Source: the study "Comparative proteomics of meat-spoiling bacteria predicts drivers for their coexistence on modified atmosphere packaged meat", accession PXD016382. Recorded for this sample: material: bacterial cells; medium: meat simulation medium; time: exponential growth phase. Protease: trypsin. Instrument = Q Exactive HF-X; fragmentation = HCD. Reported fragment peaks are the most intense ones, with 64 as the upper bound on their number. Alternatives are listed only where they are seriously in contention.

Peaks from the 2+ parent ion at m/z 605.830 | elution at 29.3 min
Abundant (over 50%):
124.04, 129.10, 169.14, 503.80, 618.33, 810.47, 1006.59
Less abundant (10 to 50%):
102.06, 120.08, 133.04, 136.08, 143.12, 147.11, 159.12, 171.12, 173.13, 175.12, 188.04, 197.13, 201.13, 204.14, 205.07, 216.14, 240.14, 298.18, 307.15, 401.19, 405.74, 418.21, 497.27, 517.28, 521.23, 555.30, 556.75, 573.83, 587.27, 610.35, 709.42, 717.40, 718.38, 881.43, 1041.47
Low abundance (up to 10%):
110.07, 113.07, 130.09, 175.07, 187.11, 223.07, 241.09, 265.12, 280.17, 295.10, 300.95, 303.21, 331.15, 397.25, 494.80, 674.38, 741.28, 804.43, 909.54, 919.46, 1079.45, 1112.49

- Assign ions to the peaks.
  175.12 (y1 +R), 497.27 (y4 +GHQ), 610.35 (y5 +I), 709.42 (y6 +V), 810.47 (y7 +T), 405.74 (y7 2+), 909.54 (y8 +V), 1006.59 (y9 +P), 503.80 (y9 2+), 205.07 (b2 +GM[Oxidation]), 401.19 (b4 +PV), 494.80 (y9-H2O 2+), 573.83 (parent-CH4SO 2+), 280.17 (internal-PVT-H2O), 298.18 (internal-PVT), 397.25 (internal-PVTV), 110.07 (imm H)

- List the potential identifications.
  GM[Oxidation]PVTVIGHQR, firm, 99%
Probable co-eluting peptide: VAC[Carbamidomethyl]YYHDVGK (2+, m/z 606.29): 147.11 (y1), 171.12 (b2), 204.14 (y2), 303.21 (y3), 331.15 (b3), 555.30 (y5), 881.43 (y7), 1041.47 (y8), 1112.49 (y9)